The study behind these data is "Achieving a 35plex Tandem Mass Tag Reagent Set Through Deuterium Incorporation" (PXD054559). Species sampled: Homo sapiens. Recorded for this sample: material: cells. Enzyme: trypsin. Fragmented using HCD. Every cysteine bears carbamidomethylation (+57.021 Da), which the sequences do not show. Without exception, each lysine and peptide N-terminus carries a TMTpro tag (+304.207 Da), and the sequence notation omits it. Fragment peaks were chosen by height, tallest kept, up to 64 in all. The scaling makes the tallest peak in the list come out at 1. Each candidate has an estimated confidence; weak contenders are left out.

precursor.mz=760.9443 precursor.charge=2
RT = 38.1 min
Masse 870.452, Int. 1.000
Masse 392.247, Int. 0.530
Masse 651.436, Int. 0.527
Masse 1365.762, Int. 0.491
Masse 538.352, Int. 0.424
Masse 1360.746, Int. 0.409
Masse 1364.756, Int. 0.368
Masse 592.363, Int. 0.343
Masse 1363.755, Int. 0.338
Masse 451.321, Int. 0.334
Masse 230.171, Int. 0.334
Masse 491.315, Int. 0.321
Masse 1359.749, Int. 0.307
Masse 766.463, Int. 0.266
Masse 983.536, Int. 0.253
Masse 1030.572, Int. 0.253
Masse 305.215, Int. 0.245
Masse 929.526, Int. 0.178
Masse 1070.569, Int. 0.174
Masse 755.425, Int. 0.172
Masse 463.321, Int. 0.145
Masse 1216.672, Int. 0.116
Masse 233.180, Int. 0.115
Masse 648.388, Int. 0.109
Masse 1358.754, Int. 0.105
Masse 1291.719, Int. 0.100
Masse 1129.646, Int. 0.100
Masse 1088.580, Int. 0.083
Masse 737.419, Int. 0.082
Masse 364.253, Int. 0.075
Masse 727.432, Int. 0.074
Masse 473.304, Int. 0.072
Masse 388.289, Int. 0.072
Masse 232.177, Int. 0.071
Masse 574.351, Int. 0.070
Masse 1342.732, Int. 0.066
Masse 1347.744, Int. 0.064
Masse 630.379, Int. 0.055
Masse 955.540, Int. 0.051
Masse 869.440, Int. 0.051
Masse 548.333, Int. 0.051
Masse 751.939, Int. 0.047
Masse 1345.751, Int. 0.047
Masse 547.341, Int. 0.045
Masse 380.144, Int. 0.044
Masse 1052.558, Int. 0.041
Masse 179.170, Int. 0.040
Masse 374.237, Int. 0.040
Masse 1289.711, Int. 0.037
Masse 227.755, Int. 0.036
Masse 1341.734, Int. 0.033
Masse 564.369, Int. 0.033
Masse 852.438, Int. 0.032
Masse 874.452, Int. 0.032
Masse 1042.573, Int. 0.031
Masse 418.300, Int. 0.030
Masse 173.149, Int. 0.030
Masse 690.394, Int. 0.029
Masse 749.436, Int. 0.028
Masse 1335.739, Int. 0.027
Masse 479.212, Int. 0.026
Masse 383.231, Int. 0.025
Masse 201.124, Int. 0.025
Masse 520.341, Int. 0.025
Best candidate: SVTYDLSK
Confidence: 99%
Modified residues: only the fixed ones; Calculated monoisotopic mass: 1519.8743 Da; Error: -0.2 ppm; Bonds covered: 7 of 7; Protein match: Zinc finger CCHC domain-containing protein 8 (ZCCHC8, Q6NZY4); Residues: 356-363; Stretches of unproven order: none
Peak annotations:
201.124,internal-VT
305.215,tag ion
364.253,a1
380.144,internal-TYD
392.247,b1
451.321,y1
463.321,a2
473.304,b2-H2O
479.212,internal-VTYD
491.315,b2
520.341,y2-H2O
538.352,y2
564.369,a3
574.351,b3-H2O
592.363,b3
651.436,y3
727.432,a4
737.419,b4-H2O
749.436,y4-NH3
751.939,p-H2O 2+
755.425,b4
766.463,y4
852.438,b5-H2O
870.452,b5
929.526,y5
955.540,a6
983.536,b6
1030.572,y6
1042.573,a7
1052.558,b7-H2O
1070.569,b7
1129.646,y7